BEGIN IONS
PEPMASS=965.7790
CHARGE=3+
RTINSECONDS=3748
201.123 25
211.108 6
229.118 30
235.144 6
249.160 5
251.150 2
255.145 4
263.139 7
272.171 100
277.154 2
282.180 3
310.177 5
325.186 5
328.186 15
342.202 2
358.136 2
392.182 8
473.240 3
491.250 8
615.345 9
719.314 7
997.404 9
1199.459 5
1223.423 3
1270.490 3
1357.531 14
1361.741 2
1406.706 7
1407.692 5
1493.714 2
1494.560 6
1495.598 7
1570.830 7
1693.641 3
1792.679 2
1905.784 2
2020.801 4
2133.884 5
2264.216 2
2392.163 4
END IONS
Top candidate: EVVYIDIVNDQLHSASDYDATC[+57.0215]DPR - 90%
Chemical formula: C123H187N33O46S; Monoisotopic mass: 2894.3029 Da; Precursor mass error: +4.2 ppm; Bonds covered: 9 of 24; Protein: Phosphatidylinositol transfer protein (A0A3Q0KMP2); Location: 151-175; Organism: Schistosoma mansoni
Ion assignments:
201.123	a2
211.108	b2-H2O
229.118	b2
235.144	VY-CO internal
249.160	YI-CO internal
251.150	LH internal
255.145	y2-NH3
263.139	VY internal
272.171	y2
277.154	YI internal
310.177	b3-H2O
328.186	b3
342.202	IDI internal
358.136	NDQ internal
392.182	YID internal
473.240	b4-H2O
491.250	b4
719.314	y6
997.404	y8
1199.459	y10
1270.490	y11
1357.531	y12

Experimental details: Source organism: Schistosoma mansoni. The sample: material: esophageal fragment; time: adult, 45 days after mouse infection. Digestion was done with trypsin.